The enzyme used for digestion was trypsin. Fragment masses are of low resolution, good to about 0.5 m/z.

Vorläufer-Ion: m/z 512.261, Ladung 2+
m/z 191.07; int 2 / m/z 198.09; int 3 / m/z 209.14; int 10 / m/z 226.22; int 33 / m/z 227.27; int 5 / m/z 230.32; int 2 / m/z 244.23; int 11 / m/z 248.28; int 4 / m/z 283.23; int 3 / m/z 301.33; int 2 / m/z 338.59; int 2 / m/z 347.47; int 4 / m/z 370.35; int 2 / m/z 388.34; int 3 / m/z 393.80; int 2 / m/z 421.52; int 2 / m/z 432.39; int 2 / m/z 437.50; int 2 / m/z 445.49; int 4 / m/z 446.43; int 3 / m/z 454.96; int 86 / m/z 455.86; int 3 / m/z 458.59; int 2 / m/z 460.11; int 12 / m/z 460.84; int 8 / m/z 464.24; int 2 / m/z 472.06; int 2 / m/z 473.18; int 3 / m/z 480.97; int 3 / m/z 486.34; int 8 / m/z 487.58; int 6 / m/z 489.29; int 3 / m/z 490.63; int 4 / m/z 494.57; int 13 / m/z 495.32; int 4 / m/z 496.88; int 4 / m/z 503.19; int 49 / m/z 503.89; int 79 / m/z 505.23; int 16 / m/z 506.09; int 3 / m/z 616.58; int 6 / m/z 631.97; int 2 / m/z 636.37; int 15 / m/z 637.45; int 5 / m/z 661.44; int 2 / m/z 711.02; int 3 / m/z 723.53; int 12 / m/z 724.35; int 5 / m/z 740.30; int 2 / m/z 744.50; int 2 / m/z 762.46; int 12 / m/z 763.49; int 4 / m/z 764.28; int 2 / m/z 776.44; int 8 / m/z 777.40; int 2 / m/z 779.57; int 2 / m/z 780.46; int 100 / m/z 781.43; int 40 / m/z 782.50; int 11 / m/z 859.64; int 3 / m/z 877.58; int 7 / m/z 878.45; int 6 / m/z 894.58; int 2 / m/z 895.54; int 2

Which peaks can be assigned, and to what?
248.28 is y2; 505.23 is y5; 636.37 is y6; 723.53 is y7; 780.46 is y8; 454.96 is y9++; 244.23 is b2; 301.33 is b3; 388.34 is b4; 776.44 is b8; 877.58 is b9; 762.46 is y8-H2O; 226.22 is b2-H2O; 283.23 is b3-H2O; 503.19 is precursor-H2O++; 506.09 is y5 isotope; 637.45 is y6 isotope; 724.35 is y7 isotope; 777.40 is b8 isotope; 781.43 is y8 isotope

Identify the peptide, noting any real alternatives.
DKGSMGTVTK
Assignment confidence: 0.99